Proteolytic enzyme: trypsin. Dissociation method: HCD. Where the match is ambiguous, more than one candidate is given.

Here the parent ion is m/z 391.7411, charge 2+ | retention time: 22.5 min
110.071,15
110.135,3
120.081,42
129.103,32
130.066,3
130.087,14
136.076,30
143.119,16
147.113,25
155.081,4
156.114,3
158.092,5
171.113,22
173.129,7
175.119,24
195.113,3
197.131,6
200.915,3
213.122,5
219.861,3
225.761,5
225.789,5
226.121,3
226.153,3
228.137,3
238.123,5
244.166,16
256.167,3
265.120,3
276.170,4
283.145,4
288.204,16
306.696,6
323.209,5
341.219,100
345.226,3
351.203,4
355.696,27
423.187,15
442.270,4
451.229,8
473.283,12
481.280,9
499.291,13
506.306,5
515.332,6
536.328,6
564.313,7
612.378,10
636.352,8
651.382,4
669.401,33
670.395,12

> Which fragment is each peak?
y1 +K = 147.113, y2 +P = 244.166, y5 +GTP = 499.291, y6 +I = 612.378, y6^2 = 306.696, y7 +G = 669.401, b2 +IG = 171.113, b4 +IG = 341.219, b5 +T = 442.270, y1-H2O = 129.103, y1-NH3 = 130.087, y4-NH3^2 = 213.122, y5-H2O = 481.280, y7-H2O = 651.382, b4-H2O = 323.209, a2 = 143.119, int(PP) = 195.113, int(GIG) = 228.137

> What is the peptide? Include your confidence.
IGIGTPPK
Confidence: secure